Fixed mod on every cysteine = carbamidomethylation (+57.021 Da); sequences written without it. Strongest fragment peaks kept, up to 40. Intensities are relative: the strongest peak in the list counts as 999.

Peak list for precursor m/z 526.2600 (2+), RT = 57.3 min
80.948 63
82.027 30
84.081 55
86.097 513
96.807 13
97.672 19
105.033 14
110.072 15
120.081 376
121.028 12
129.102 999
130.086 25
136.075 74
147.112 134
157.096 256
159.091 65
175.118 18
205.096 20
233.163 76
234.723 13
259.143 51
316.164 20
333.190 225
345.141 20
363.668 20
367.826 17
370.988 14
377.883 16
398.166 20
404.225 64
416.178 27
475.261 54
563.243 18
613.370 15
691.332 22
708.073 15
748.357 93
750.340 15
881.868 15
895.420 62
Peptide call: [+43.0058]-IFGSEAAWK
Certainty: 90%
Mods: carbamylation on the N-terminus
Formula: C49H70N12O14
Precursor mass error: -7.6 ppm
Explained intensity: 83%
Backbone bonds with an ion: 7 of 8
Source protein: Very long-chain specific acyl-CoA dehydrogenase, mitochondrial (ACADVL, P49748)
Location: 420-428
Species: Homo sapiens
Order not fixed by the main ion series: S4-E5
Explained peaks:
80.948 63 ?
82.027 30 ?
84.081 55 imm. K-NH3
86.097 513 imm. L/I
96.807 13 ?
97.672 19 ?
105.033 14 ?
110.072 15 ?
120.081 376 imm. F
121.028 12 ?
129.102 999 a1+
130.086 25 y1-NH3+
136.075 74 ?
147.112 134 y1+
157.096 256 b1+
159.091 65 imm. W
175.118 18 ?
205.096 20 int FG
233.163 76 ?
234.723 13 ?
259.143 51 ?
316.164 20 y2-NH3+
333.190 225 y2+
345.141 20 ?
363.668 20 ?
367.826 17 ?
370.988 14 ?
377.883 16 ?
398.166 20 ?
404.225 64 y3+
416.178 27 ?
475.261 54 y4+
563.243 18 ?
613.370 15 ?
691.332 22 y6+
708.073 15 ?
748.357 93 y7+
750.340 15 ?
881.868 15 ?
895.420 62 y8+

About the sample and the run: Species sampled: Homo sapiens. Experimental condition: material: lung tissue; clinical group: lung squamous cell carcinoma tumor; method: label-free LC-MS/MS, Q Exactive, basic reversed-phase fractionation; fraction: bRPLC fraction 10. The digest was prepared with trypsin. Dissociation method: HCD.